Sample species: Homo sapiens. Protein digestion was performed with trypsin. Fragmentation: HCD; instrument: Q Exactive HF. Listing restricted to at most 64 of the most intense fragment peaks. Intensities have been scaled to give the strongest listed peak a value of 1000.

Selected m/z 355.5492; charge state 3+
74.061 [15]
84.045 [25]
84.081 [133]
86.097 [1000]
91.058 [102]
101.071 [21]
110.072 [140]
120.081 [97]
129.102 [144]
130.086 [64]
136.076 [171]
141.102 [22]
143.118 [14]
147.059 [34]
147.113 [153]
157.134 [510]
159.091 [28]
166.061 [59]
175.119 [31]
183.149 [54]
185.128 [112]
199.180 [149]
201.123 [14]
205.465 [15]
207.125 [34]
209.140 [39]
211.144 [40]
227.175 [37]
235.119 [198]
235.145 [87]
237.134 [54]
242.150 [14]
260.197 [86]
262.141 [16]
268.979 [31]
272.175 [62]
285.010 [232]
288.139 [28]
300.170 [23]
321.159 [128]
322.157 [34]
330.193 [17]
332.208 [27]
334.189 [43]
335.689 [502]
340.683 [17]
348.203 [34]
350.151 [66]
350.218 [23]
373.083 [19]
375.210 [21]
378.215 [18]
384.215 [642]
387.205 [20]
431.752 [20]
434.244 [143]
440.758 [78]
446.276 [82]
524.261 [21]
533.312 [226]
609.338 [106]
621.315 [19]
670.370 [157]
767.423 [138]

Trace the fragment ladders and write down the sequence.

Precursor (3+) at m/z 355.5492: neutral mass 1063.626 Da.

y ions: C-terminus first, starting mass water plus a proton (19.018):
y1 147.113: +128.095 = K
y 321.159: +174.046 = a gap consistent with S + S
y 434.244: +113.085 = L/I
y 533.312: +99.068 = V
y 670.370: +137.058 = H
y 767.423: +97.053 = P
The last y ion falls 297.21 short of MH+, which corresponds to residues not identified by this step

Partial sequence: (297.21 Da)PHVL(174.046 Da)K. L is written for L/I.

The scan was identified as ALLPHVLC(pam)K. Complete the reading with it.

ALL weighs 297.205, for the gap of 297.21.
C(pam) weighs 174.046, for the gap of 174.046.
Peptide mass: 1063.621 Da (calculated).

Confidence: probable, 90%
Annotated peaks:
- y1, 147.113
- y1++, 74.061
- y2, 321.159
- y3, 434.244
- y4, 533.312
- y5, 670.370
- y5++, 335.689
- y6, 767.423
- y6++, 384.215
- y7++, 440.758
- b2, 185.128
- y1-H2O, 129.102
- y1-NH3, 130.086
- a2, 157.134
- internal LP-CO, 183.149
- internal LL-CO, 199.180
- internal PH-CO, 207.125
- internal HV-CO, 209.140
- internal LP, 211.144
- internal LL, 227.175
- internal PH, 235.119
- internal HV, 237.134
- internal LC(pam), 288.139
- internal PHV, 334.189
- internal LPH, 348.203
- internal HVL, 350.218
- internal VLC(pam), 387.205
- internal PHVLC(pam), 621.315
- immonium K-NH3, 84.081
- immonium L/I, 86.097
- immonium H, 110.072